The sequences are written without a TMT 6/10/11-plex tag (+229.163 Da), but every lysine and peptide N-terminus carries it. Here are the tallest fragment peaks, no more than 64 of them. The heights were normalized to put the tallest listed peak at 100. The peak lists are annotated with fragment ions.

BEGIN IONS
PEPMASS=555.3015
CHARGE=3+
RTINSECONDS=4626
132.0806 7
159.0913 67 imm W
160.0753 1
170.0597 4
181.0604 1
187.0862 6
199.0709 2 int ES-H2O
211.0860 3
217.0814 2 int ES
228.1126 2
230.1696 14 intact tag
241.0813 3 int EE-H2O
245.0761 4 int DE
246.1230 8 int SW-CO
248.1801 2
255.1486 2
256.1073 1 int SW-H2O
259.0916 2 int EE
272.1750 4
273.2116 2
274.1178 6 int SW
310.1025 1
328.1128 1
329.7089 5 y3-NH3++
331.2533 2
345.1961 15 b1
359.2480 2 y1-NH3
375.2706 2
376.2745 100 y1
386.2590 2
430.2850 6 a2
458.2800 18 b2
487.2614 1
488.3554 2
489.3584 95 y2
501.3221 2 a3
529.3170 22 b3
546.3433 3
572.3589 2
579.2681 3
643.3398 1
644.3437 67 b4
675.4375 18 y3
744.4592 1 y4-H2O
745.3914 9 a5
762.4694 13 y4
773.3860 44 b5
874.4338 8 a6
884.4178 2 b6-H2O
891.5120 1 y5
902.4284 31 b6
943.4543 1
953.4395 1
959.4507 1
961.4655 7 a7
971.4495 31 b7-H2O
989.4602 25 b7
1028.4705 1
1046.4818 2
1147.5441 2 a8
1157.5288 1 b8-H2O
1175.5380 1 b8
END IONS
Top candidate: DIADEESWIK - 0.99
Formula: C69[13C]8H120N14[15N]2O24
Monoisotopic mass: 1662.8870 Da
Bonds covered: 9 of 9
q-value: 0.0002
From protein: Spectrin alpha chain (alpha-Spec, P13395)
Residues: 1720-1729
Taxon: Drosophila melanogaster

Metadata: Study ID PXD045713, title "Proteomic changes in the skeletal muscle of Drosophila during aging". Species sampled: Drosophila melanogaster. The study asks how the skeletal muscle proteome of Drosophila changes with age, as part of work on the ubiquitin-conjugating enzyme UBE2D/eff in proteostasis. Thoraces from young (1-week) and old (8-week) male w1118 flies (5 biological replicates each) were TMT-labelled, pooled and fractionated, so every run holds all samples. Experimental condition: run type: fraction series; strain: w1118; material: thorax (skeletal muscle), male; mixed conditions: age 1 week and 8 weeks; fraction: 5. Proteolysis was carried out with trypsin. Which instrument and fragmentation? Orbitrap Fusion and HCD.